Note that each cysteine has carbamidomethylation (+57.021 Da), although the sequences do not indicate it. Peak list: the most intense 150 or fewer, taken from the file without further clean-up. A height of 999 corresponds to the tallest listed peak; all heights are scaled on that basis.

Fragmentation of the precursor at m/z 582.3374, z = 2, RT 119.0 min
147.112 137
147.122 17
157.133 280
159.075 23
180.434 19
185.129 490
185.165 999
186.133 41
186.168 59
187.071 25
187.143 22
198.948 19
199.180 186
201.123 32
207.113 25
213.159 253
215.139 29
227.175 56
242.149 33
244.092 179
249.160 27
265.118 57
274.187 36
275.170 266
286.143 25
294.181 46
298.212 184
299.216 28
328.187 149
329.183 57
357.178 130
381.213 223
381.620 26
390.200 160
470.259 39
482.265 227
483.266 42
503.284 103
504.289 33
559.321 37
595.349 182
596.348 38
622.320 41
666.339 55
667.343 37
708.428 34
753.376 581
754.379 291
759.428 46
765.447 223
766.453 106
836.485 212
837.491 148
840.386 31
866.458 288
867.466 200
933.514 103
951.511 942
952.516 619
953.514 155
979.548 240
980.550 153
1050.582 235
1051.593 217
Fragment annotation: {"147.112": "y(1)", "294.181": "y(2)", "381.213": "y(3)", "482.265": "y(4)", "595.349": "y(5)", "708.428": "y(6)", "765.447": "y(7)", "836.485": "y(8)", "951.511": "y(9)", "1050.582": "y(10)", "213.159": "b(2)", "328.187": "b(3)", "933.514": "y(9)-H2O", "185.165": "a(2)", "159.075": "int DA-CO", "187.071": "int DA", "187.143": "int LT-CO", "199.180": "int LL-CO", "215.139": "int LT", "227.175": "int LL", "242.149": "int AGL", "244.092": "int DAG", "357.178": "int DAGL", "186.168": "a(2) iso1", "483.266": "y(4) iso1", "596.348": "y(5) iso1", "766.453": "y(7) iso1", "837.491": "y(8) iso1", "952.516": "y(9) iso1", "953.514": "y(9) iso2", "1051.593": "y(10) iso1"}
Best hit: LVDAGLLTSFK
ID confidence: confident
Chemical formula: C54H90N12O16; Theoretical neutral mass: 1162.6598 Da; Precursor error: +0.4 ppm; Intensity explained: 60%; Backbone bonds with an ion: 10 of 10; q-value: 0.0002; From protein: Transcriptional regulator (B9G79_12900, A0A1Z3NAA0); Residues whose order the peaks leave open: none

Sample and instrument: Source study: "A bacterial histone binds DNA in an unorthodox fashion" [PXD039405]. The study tests whether the histone-fold protein Bd0055 is an abundant chromatin component in the predatory bacterium Bdellovibrio bacteriovorus. Label-free proteomics was done on whole cell extracts of attack-phase cells and on sucrose-gradient fractions (soluble top fraction versus nucleoid fraction) to measure protein abundance and nucleoid enrichment. This deposit holds whole cell extract runs and top-fraction runs, each in duplicate. Recorded for this sample: organism: Bdellovibrio bacteriovorus; material: cells; extract: whole cell extract; method: Q Exactive, HCD, 120 min gradient. Enzymatic digestion was performed using trypsin. Fragmentation by HCD.